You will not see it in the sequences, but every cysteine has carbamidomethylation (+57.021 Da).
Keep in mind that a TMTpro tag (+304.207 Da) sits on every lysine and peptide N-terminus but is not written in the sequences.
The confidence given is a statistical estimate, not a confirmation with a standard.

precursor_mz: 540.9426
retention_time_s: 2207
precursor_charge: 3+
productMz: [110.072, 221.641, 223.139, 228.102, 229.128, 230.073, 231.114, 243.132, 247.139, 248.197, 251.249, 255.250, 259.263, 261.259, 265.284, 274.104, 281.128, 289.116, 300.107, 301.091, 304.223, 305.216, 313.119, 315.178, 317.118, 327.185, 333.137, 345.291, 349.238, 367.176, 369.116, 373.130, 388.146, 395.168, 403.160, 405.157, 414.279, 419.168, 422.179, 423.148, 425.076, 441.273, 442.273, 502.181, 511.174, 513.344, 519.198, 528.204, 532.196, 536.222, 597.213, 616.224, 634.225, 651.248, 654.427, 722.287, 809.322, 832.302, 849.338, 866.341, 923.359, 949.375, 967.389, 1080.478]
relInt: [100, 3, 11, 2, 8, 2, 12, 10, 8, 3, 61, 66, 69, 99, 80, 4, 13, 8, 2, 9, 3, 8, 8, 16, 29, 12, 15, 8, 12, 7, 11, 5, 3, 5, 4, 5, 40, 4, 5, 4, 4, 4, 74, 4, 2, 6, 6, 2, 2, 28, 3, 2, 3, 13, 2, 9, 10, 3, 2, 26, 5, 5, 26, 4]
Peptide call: HVLTGSADNSCR (99%)
Mods: only the fixed ones
Formula: C59[13C]7H110N20[15N]2O23S
Calculated monoisotopic mass: 1619.8010 Da
Share of listed intensity explained: 40%
Backbone bonds with an ion: 9 of 11
Protein's organism: Cricetulus griseus
Order not shown by the fragments: S10-R12
Identified fragments:
- 422.179: y3
- 536.222: y4
- 651.248: y5
- 722.287: y6
- 809.322: y7
- 405.157: y7 2+
- 866.341: y8
- 967.389: y9
- 1080.478: y10
- 442.273: b1
- 221.641: b1 2+
- 654.427: b3
- 519.198: y4-NH3
- 634.225: y5-NH3
- 317.118: y5-H2O 2+
- 949.375: y9-H2O
- 414.279: a1
- 513.344: a2
- 274.104: internal SAD
- 388.146: internal SADN
- 110.072: Imm-H
- 305.216: intact tag

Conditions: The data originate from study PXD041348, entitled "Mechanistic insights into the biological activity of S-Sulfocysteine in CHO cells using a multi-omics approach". The sample was obtained from Cricetulus griseus. Sample details: run type: fraction series; strain: CHO-K1 GS; material: cells; extract: tryptic peptides, high pH reversed-phase fraction; fraction: fraction 2. The peptides result from digestion with trypsin. Analysis was carried out on timsTOF Pro.